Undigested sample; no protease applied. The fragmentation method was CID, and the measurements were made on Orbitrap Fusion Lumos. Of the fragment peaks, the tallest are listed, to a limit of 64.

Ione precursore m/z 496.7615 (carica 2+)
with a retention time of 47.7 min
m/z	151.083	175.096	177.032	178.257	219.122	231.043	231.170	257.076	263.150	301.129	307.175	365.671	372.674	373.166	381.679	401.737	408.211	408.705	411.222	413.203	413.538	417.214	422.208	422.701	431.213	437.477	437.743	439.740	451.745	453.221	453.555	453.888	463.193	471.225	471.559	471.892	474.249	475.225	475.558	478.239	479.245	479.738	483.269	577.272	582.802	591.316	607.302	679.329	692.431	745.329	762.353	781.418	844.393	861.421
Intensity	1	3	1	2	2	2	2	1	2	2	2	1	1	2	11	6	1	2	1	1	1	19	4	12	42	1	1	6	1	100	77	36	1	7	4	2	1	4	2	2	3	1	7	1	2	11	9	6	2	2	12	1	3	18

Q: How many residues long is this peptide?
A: It has 9 residues.

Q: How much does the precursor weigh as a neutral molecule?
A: From (m/z − 1.00728) × 2 we get 991.508 Da.

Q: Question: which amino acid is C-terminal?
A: Leucine or isoleucine, symbol L/I.

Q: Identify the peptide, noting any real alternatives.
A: NPDLHNAVL (prob. 99%)

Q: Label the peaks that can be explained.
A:
y2: 231.170
y7: 781.418
y8++: 439.740
b5: 577.272
b7: 762.353
b7++: 381.679
b8: 861.421
b8++: 431.213
b7-NH3: 745.329
b7-H2O++: 372.674
b7-NH3++: 373.166
b8-NH3: 844.393
b8-NH3++: 422.701